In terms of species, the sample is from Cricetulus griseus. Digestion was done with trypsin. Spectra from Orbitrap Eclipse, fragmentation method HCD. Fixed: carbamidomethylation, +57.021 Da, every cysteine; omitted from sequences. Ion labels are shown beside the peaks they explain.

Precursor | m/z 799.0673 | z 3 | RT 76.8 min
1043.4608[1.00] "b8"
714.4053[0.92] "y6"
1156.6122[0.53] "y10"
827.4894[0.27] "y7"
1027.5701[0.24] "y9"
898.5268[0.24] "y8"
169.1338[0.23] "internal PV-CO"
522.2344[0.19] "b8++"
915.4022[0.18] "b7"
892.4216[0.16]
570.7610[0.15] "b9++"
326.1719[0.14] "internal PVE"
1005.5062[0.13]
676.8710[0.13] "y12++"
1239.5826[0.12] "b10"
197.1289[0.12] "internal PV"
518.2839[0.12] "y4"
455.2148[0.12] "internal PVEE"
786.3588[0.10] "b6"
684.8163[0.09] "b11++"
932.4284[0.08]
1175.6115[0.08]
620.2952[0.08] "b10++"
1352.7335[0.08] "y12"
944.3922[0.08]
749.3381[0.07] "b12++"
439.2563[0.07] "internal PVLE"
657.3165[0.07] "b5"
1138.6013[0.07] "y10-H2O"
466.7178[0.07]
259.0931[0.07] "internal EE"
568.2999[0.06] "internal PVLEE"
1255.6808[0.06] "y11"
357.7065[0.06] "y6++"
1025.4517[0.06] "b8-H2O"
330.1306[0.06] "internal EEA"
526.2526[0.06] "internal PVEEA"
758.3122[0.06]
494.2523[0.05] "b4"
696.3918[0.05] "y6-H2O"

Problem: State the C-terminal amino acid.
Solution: K (lysine).

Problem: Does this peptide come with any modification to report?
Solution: Negative.

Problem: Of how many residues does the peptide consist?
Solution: It contains 20 residues.

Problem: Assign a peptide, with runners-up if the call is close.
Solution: VWAHYEEQPVEEALPVLEEK
How sure: 99%

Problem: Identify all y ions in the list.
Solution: y4, y6, y7, y8, y9, y10, y11 and y12.

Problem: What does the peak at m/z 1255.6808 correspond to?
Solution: At m/z 1255.6808: y11, corresponding to the last 11 residues (VEEALPVLEEK), charge 1+.